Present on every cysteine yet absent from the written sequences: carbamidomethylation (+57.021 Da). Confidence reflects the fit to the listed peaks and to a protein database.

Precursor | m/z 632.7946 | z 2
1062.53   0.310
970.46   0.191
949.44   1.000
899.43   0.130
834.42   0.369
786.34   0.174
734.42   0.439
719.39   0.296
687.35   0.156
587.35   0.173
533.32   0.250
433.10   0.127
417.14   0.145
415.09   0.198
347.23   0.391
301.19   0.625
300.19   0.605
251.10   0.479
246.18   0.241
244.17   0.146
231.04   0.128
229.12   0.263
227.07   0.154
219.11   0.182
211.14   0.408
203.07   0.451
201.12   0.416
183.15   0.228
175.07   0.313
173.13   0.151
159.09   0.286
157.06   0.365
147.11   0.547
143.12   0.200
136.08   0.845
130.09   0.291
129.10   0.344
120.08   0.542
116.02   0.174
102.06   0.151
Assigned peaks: 129.10 = y1-H2O | 130.09 = y1-NH3 | 147.11 = y1 | 159.09 = imm. W | 175.07 = a2 | 203.07 = b2 | 246.18 = y2 | 347.23 = y3 | 417.14 = internal-DDW | 533.32 = y4 | 719.39 = y5 | 834.42 = y6 | 949.44 = y7 | 1062.53 = y8
Proposed peptide: SDIDDWWTVK - near certain
Formula: C58H81N13O19; Mass error: -2.0 ppm; Bond coverage: 8 of 9; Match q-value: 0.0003; Neutral mass: 1263.575 Da

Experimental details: The enzyme used for digestion was trypsin. Fragmentation: HCD.